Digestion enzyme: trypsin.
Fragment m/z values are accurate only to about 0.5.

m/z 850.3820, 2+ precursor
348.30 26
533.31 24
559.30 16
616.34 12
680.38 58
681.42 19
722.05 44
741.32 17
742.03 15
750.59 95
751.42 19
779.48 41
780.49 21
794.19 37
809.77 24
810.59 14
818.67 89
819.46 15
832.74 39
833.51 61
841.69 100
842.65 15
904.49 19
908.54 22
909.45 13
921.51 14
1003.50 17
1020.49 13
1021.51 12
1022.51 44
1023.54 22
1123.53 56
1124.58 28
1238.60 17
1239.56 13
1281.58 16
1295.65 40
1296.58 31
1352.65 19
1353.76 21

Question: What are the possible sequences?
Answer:
* LSGFGDTNEVM[+15.9949]NASNK, probability 99%

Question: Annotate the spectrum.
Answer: 841.69 -> precursor-H2O++, 750.59 -> y14++, 680.38 -> y6, 1123.53 -> y10, 722.05 -> y13++, 1022.51 -> y9, 779.48 -> y7, 1295.65 -> y12, 794.19 -> y15++, 1296.58 -> y12 isotope, 1124.58 -> y10 isotope, 348.30 -> y3, 533.31 -> y5, 1023.54 -> y9 isotope, 908.54 -> y8, 780.49 -> y7 isotope, 1352.65 -> b13, 904.49 -> b9-NH3, 681.42 -> y6 isotope, 1003.50 -> b10-NH3, 1238.60 -> y11, 1281.58 -> b12, 559.30 -> b6-H2O, 921.51 -> b9, 1020.49 -> b10, 909.45 -> y8 isotope, 1239.56 -> y11 isotope